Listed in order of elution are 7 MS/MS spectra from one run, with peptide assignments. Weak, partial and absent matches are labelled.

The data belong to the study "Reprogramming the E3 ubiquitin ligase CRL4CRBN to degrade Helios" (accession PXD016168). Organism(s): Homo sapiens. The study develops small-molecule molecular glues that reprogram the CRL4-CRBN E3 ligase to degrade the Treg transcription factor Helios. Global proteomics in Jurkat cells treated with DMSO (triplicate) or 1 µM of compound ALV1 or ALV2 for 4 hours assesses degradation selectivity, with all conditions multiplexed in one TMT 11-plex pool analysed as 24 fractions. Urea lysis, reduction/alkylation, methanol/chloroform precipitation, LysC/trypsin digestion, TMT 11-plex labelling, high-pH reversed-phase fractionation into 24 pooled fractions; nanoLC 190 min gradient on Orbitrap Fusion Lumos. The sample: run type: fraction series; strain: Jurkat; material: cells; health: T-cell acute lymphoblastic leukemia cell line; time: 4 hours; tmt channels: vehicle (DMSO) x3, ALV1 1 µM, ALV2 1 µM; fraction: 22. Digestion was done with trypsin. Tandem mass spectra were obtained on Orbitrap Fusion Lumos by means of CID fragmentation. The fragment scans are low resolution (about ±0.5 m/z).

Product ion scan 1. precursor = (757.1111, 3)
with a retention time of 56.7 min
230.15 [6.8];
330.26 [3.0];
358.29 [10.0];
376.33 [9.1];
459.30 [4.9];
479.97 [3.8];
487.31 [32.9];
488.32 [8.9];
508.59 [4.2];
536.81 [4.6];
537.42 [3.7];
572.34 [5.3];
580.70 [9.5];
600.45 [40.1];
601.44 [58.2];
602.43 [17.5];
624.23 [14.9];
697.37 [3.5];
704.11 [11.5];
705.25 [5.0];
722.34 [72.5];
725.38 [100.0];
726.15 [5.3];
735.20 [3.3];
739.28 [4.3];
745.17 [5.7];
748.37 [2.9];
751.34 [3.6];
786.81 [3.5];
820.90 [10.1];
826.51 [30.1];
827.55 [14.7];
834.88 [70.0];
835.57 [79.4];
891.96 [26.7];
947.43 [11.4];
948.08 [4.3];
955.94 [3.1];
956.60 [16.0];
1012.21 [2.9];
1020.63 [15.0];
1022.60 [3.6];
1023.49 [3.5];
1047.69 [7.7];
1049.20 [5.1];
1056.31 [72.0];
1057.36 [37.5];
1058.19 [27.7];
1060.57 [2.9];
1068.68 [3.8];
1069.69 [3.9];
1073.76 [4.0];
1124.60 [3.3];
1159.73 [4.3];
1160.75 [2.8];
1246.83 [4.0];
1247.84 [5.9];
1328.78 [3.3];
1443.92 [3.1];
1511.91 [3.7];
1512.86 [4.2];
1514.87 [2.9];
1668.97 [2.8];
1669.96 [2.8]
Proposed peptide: [+229.1629]-QELPEPVSSGGK[+229.1629]PQ[+0.9840]K[+229.1629], 75% or [+229.1629]-QELPEPVSSGGK[+229.1629]PQK[+229.1629] as its M+1 isotope, 15%
Deamidation and a 13C precursor both add about 1 Da.
Protein: Protein FAM193B (FAM193B, Q96PV7); Protein positions: 702-716
Fragment annotation, assuming the first:
mz,ion
376.33,y1
602.43,y3
1073.76,y6
537.42,y6^2
580.70,y7^2
1247.84,y8
624.23,y8^2
1443.92,y10
722.34,y10^2
835.57,y12^2
891.96,y13^2
956.60,y14^2
358.29,b1
487.31,b2
600.45,b3
697.37,b4
826.51,b5
1022.60,b7
834.88,b12^2
947.43,b14^2
330.26,a1
459.30,a2
827.55,b5 M+1

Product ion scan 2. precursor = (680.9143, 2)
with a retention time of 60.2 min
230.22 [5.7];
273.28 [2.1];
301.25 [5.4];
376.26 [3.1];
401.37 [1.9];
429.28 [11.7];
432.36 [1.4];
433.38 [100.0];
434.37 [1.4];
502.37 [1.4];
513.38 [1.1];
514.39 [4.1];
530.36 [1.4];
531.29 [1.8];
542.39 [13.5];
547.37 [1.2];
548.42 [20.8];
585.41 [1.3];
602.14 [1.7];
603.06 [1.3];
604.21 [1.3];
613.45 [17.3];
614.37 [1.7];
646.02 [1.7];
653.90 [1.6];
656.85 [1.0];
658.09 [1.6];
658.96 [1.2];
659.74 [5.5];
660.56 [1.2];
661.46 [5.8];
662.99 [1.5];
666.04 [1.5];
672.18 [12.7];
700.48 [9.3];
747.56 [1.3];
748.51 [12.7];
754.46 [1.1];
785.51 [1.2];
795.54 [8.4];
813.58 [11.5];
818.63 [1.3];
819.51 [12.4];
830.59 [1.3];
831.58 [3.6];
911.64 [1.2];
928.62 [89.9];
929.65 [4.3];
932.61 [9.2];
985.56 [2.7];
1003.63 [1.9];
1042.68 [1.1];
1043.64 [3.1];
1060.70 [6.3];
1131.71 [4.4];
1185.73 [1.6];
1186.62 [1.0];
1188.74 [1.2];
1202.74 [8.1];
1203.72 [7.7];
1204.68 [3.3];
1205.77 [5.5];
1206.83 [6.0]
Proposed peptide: [+229.1629]-AQLASLN[+0.9840]GK[+229.1629], 99%
PTMs: a TMT 6/10/11-plex tag on the N-terminus, deamidation on N7 and a TMT 6/10/11-plex tag on K9; Protein: Deoxycytidine kinase (DCK, P27707); Protein positions: 107-115; Residues whose order the peaks leave open: none
Fragment annotation:
mz,ion
376.26,y1
433.38,y2
548.42,y3
661.46,y4
748.51,y5
819.51,y6
932.61,y7
1060.70,y8
301.25,b1
429.28,b2
542.39,b3
613.45,b4
700.48,b5
813.58,b6
928.62,b7
985.56,b8
1043.64,y8-NH3
795.54,b6-H2O
273.28,a1
514.39,a3
672.18,prec-H2O^2
434.37,y2 M+1
614.37,b4 M+1
929.65,b7 M+1

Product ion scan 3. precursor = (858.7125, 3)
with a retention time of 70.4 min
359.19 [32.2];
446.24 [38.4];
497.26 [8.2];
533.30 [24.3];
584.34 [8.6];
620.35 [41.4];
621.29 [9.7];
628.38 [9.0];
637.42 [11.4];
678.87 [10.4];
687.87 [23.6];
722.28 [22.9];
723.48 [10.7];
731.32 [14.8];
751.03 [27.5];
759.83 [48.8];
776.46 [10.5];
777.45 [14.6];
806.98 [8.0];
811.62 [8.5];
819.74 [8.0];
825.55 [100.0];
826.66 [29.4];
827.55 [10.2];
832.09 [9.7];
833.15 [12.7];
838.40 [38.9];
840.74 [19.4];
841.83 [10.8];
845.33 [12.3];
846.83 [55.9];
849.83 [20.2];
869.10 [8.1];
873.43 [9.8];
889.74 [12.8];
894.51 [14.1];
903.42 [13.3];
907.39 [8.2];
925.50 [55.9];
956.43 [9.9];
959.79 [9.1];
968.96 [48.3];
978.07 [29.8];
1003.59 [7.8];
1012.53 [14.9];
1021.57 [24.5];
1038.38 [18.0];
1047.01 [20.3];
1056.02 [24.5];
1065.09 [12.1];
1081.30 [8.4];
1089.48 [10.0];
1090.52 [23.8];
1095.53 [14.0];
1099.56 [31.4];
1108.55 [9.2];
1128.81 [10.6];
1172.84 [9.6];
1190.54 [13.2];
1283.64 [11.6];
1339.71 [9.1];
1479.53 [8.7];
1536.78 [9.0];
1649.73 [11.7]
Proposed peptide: [+229.1629]-S[+79.9663]QSFNTDTTTSGISSMSSSPSR, 50% or [+229.1629]-SQS[+79.9663]FNTDTTTSGISSMSSSPSR, 45%
The fragments leave the site open.
Protein: Rapamycin-insensitive companion of mTOR (RICTOR, Q6R327); Protein positions: 1217-1238
Fragment annotation, assuming the first:
mz,ion
359.19,y3
446.24,y4
533.30,y5
620.35,y6
838.40,y8
925.50,y9
1038.38,y10
1095.53,y11
1283.64,y13
873.43,b5
1190.54,b8
1479.53,b11
1536.78,b12
1649.73,b13
825.55,b13^2
869.10,b14^2
978.07,b16^2
1065.09,b18^2
907.39,y9-H2O
956.43,b6-H2O
759.83,b12-H2O^2
776.46,b13-H3PO4^2
903.42,b15-H2O^2
968.96,b16-H2O^2
1012.53,b17-H2O^2
1056.02,b18-H2O^2
1099.56,b19-H2O^2
497.26,a2
584.34,a3
731.32,a4 or b11-H2O^2
1021.57,b17^2 or y10-NH3
1089.48,b7 or y21^2
621.29,y6 M+1

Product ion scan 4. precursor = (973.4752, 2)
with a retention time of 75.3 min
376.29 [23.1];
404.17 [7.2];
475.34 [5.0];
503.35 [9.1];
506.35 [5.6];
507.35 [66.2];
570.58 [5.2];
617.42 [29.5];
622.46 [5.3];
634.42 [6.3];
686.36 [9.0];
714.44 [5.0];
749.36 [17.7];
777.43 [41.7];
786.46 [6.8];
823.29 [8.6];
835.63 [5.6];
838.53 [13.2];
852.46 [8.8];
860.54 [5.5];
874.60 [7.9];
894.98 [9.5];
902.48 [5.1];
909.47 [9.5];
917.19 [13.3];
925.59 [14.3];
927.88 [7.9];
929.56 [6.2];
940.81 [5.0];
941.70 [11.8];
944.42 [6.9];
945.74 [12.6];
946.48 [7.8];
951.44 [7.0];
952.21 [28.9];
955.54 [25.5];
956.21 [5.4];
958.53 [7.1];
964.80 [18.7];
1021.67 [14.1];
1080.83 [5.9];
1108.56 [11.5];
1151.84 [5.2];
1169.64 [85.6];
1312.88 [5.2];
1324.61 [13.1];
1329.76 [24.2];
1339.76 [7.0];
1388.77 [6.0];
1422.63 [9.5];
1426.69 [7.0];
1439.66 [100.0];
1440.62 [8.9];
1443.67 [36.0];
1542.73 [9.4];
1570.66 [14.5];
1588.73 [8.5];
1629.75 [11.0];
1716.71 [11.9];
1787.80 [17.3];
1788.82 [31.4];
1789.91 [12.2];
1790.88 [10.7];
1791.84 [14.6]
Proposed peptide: [+229.1629]-SSVNC[+57.0215]PFSSQ[+0.9840]DMK[+229.1629], 98%
PTMs: a TMT 6/10/11-plex tag on the N-terminus, carbamidomethylation on C5, deamidation on Q10 and a TMT 6/10/11-plex tag on K13; Protein: ATP-dependent RNA helicase A (DHX9, Q08211); Protein positions: 1025-1037; Residues whose order the peaks leave open: S9-Q10
Fragment annotation:
mz,ion
507.35,y2
622.46,y3
838.53,y5
925.59,y6
1169.64,y8
1329.76,y9
1443.67,y10
1542.73,y11
1629.75,y12
404.17,b2
503.35,b3
617.42,b4
777.43,b5
874.60,b6
1021.67,b7
1108.56,b8
1324.61,b10
1439.66,b11
1570.66,b12
1426.69,y10-NH3
1422.63,b11-NH3
475.34,a3
749.36,a5
376.29,y1 or a2
964.80,prec-H2O^2
1440.62,b11 M+1

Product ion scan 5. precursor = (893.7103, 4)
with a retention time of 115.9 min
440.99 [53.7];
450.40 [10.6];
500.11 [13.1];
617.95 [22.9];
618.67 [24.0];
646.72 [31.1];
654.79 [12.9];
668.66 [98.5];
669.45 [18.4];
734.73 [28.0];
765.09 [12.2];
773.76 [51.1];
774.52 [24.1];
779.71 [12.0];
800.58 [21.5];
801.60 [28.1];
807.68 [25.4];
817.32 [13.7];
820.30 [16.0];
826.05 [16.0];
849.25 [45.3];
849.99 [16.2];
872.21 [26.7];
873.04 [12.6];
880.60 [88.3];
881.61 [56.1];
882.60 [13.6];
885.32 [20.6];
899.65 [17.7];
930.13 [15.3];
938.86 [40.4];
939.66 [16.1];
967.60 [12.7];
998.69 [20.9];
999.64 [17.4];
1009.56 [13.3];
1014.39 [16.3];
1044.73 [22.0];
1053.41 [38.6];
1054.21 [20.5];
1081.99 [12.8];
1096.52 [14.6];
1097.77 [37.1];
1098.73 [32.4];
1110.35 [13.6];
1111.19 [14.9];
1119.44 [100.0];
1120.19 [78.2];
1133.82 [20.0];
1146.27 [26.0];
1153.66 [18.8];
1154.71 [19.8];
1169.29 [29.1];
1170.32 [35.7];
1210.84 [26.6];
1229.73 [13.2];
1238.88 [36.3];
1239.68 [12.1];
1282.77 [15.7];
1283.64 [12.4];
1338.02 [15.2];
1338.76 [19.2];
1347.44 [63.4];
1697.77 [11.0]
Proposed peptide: [+229.1629]-TEIIGGVVVHTPISQN[+0.9840]GGDGQEGSEPGSHTILR, 55% or [+229.1629]-TEIIGGVVVHTPISQ[+0.9840]NGGDGQEGSEPGSHTILR, 15%
The fragments leave the site open.
Fragment annotation, assuming the first:
mz,ion
880.60,y8
440.99,y8^2
1009.56,y9
1096.52,y10
1153.66,y11
1282.77,y12
820.30,y16^2
849.25,y17^2
1014.39,y20^2
1119.44,y22^2
826.05,y24^3
800.58,b6
899.65,b7
998.69,b8
1097.77,b9
617.95,b10^2
668.66,b11^2
773.76,b13^2
817.32,b14^2
938.86,b16^2
1053.41,b19^2
1081.99,b20^2
1238.88,b23^2
881.61,y8 M+1
1098.73,b9 M+1
1283.64,y12 M+1

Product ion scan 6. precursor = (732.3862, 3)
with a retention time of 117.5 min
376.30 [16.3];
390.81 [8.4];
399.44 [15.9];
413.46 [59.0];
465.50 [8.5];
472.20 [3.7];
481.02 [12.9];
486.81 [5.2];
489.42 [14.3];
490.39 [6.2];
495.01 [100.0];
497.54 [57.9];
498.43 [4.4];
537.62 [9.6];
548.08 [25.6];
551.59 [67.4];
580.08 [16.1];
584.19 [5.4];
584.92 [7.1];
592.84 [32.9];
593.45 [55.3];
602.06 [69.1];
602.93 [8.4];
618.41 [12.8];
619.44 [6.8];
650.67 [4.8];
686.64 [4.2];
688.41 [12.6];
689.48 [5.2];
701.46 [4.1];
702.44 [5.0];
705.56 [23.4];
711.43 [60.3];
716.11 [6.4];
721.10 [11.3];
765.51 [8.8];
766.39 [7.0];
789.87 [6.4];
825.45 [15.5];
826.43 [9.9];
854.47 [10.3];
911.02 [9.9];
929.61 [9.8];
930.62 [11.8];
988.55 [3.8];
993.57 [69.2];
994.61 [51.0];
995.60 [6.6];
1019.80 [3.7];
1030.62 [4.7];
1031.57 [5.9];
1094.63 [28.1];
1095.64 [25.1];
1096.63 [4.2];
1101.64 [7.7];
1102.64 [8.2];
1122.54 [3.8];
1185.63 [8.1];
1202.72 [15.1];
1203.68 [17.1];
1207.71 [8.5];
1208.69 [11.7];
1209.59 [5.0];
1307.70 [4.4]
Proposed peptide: [+229.1629]-IC[+57.0215]ANHYITPMM[+15.9949]ELK[+229.1629], 90% or [+229.1629]-IC[+57.0215]ANHYITPM[+15.9949]MELK[+229.1629], 5%
The fragments leave the site open.
PTMs: a TMT 6/10/11-plex tag on the N-terminus, carbamidomethylation on C2, oxidation on M11 and a TMT 6/10/11-plex tag on K14; Protein: Ran-specific GTPase-activating protein (RANBP1, P43487); Protein positions: 98-111; Residues whose order the peaks leave open: I1-N4
Fragment annotation, assuming the first:
mz,ion
376.30,y1
489.42,y2
618.41,y3
765.51,y4
993.57,y6
1094.63,y7
548.08,y7^2
1207.71,y8
688.41,b4
825.45,b5
413.46,b5^2
988.55,b6
495.01,b6^2
1101.64,b7
551.59,b7^2
1202.72,b8
602.06,b8^2
650.67,b9^2
716.11,b10^2
789.87,b11^2
1185.63,b8-NH3
592.84,b8-H2O^2
490.39,y2 M+1
619.44,y3 M+1
689.48,b4 M+1
826.43,b5 M+1
994.61,y6 M+1

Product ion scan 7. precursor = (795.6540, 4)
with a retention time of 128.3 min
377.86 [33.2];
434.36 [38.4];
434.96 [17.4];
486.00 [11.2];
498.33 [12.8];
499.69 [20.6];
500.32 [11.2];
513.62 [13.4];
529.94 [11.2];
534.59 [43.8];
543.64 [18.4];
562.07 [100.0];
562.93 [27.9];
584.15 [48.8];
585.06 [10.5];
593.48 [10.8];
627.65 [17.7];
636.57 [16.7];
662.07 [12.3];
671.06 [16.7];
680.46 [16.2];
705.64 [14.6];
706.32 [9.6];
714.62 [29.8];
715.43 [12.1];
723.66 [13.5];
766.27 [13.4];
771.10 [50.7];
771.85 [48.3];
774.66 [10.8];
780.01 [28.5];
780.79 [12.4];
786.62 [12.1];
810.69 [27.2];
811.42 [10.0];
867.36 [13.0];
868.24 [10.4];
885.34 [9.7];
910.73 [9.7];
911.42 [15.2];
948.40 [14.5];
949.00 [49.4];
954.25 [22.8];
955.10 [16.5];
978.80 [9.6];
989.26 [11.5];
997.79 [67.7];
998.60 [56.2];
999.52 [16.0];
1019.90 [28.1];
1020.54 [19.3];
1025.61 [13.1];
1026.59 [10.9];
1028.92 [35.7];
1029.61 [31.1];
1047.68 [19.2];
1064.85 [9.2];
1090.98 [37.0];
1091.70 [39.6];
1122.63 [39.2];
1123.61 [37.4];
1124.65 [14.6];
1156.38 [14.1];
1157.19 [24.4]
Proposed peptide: [+229.1629]-MHAGQLMSVSSSLPIEGTPPPQM[+15.9949]PHFR as its M+2 isotope, 98%
PTMs: a TMT 6/10/11-plex tag on the N-terminus and oxidation on M23; Protein: 3'-5' exoribonuclease 1 (ERI1, Q8IV48); Protein positions: 322-348; Residues whose order the peaks leave open: M1-H2, A3-Q5, S8-V9, S12-L13, P14-I15, E16-T18, P20-R27
Fragment annotation:
mz,ion
1025.61,y8
1122.63,y9
562.07,y9^2
810.69,y14^2
910.73,y16^2
954.25,y17^2
997.79,y18^2
1090.98,y20^2
1156.38,y21^2
498.33,b2
377.86,b5^2
434.36,b6^2
780.01,b13^2
885.34,b15^2
1028.92,b18^2
911.42,y7-NH3
636.57,b10^2 or y17^3
771.10,y21^3 or b13-H2O^2
867.36,b6 or y15^2
1026.59,y8 M+1